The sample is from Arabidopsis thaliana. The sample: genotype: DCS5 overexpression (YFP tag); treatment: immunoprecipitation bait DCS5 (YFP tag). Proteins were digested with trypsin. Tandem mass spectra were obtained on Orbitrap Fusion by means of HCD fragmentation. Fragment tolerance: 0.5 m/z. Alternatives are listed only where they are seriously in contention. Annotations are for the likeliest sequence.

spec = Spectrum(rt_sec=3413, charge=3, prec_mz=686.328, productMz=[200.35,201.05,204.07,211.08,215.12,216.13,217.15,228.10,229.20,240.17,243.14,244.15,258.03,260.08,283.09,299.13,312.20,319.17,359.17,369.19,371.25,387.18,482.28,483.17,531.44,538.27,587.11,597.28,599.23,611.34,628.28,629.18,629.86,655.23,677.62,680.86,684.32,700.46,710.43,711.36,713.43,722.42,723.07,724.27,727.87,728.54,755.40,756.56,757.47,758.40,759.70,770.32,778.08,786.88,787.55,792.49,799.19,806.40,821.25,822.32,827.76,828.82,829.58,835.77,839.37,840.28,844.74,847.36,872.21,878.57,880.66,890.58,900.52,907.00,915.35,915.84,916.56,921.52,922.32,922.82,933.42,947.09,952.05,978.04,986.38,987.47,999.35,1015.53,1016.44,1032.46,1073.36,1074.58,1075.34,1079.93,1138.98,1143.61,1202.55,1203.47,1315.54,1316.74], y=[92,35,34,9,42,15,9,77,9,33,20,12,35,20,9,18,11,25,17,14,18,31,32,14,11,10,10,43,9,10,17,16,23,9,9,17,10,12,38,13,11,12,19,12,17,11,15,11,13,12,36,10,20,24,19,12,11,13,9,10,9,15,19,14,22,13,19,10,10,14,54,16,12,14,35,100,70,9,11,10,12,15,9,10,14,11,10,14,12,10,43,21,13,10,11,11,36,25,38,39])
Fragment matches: y2 (204.07) | y3 (319.17) | y4 (482.28) | y5 (597.28) | y6 (710.43) | y7 (839.37) | y8 (986.38) | y9 (1073.36) | y10 (1202.55) | y11 (1315.54) | y13^2 (786.88) | y16^2 (915.84) | b2 (228.10) | b3 (299.13) | y7-17 (822.32) | b2-17 (211.08) | b17-18^2 (947.09) | y6 13C (711.36) | y7 13C (840.28) | y8 13C (987.47) | y10 13C (1203.47) | y11 13C (1316.74)
Peptide candidates:
#1 NIAADEKIESFELDYDGK (prob. 99%)
Modifications: none; Calculated monoisotopic mass: 2055.9637 Da; Share of listed intensity explained: 34%; Backbone bonds with an ion: 13 of 17; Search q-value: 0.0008; Precursor neutral mass: 2055.962 Da; Termini: one end was not made by the enzyme